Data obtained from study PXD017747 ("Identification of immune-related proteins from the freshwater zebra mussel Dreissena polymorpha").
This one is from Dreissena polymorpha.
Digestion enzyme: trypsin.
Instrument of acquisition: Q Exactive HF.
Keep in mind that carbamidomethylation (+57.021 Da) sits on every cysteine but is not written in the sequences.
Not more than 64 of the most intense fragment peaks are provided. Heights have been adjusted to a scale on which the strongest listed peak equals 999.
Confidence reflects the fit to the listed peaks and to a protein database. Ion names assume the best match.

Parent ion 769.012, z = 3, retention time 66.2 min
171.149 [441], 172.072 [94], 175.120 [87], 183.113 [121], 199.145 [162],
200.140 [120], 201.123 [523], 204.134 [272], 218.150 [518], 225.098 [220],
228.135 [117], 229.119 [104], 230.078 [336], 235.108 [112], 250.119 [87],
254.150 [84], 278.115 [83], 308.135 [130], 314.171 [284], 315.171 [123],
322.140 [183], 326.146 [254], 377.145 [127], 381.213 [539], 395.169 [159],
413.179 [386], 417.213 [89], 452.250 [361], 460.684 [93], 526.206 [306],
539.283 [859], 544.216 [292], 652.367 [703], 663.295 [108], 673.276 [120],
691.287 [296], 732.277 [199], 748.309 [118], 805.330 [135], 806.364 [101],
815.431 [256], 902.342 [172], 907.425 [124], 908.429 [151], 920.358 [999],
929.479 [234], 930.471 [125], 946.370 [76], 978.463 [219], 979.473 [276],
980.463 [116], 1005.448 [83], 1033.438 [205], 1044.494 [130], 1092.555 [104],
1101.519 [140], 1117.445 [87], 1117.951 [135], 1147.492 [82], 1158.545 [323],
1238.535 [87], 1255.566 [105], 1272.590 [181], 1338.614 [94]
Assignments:
172.072	internal NG
200.140	y2-18
201.123	y2-17
218.150	y2
225.098	internal SH
228.135	internal LN
229.119	internal DL
230.078	internal DN
235.108	internal AY
250.119	internal NY-28
278.115	internal NY
308.135	b3-18
322.140	internal SAY
326.146	b3
377.145	internal FGGD
381.213	y3
395.169	b4-18
413.179	b4
452.250	y4
460.684	b9^2
526.206	b5-18
539.283	y5
544.216	b5
652.367	y6
663.295	a6
673.276	b6-18
691.287	b6
748.309	b7
805.330	b8
815.431	y7
902.342	b9-18
920.358	b9
929.479	y8
1005.448	a10
1033.438	b10
1044.494	y9
1101.519	y10
1147.492	b11
1158.545	y11
1255.566	y12-17
1272.590	y12
Hits:
1. TSHSMFGGDLNGGDNYLSAYAK, probability 99%
Chemical formula: C99H145N27O35S
Calculated mass: 2304.0117 Da
Protein: Glucosylceramidase (DPMN_085471, A0A9D4BLY6)
Precursor neutral mass: 2304.014 Da
Order taken from the database: T1-H3, A21-K22